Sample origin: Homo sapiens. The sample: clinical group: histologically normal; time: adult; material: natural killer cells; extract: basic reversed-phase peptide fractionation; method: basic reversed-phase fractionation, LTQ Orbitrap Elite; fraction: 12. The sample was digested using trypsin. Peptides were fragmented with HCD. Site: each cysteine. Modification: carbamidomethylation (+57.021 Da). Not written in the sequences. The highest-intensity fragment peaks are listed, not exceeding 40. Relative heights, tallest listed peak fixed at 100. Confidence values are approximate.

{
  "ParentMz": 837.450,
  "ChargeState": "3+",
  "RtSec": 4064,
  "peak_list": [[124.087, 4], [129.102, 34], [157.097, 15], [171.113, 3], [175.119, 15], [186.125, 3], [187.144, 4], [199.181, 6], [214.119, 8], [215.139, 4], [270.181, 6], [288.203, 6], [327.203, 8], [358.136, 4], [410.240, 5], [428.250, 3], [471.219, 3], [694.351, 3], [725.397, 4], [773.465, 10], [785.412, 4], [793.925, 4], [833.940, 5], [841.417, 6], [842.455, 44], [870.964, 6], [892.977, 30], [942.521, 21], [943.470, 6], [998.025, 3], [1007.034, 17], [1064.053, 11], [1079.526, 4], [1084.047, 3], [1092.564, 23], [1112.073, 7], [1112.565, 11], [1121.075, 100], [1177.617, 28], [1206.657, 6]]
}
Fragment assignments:
m/z 175.119: y_1
m/z 1206.657: y_10
m/z 725.397: y_12²⁺
m/z 793.925: y_13²⁺
m/z 842.455: y_14²⁺
m/z 892.977: y_15²⁺
m/z 1007.034: y_17²⁺
m/z 1064.053: y_18²⁺
m/z 1092.564: y_19²⁺
m/z 1121.075: y_20²⁺
m/z 1177.617: y_21²⁺
m/z 157.097: b_1
m/z 270.181: b_2
m/z 327.203: b_3
m/z 785.412: y_13-NH3²⁺
m/z 833.940: y_14-NH3²⁺
m/z 998.025: y_17-H2O²⁺
m/z 1084.047: y_19-NH3²⁺
m/z 1112.073: y_20-H2O²⁺
m/z 1112.565: y_20-NH3²⁺
m/z 129.102: a_1
m/z 171.113: int. IG
m/z 358.136: int. GGNE
Interpretation: [Carbamyl]-IIGGNEVTPHSRPYMVLLSLDR - very high
Explained intensity: 79%; Cleavages seen: 11 of 21; Protein: Granzyme A (GZMA, P12544); Protein's organism: Homo sapiens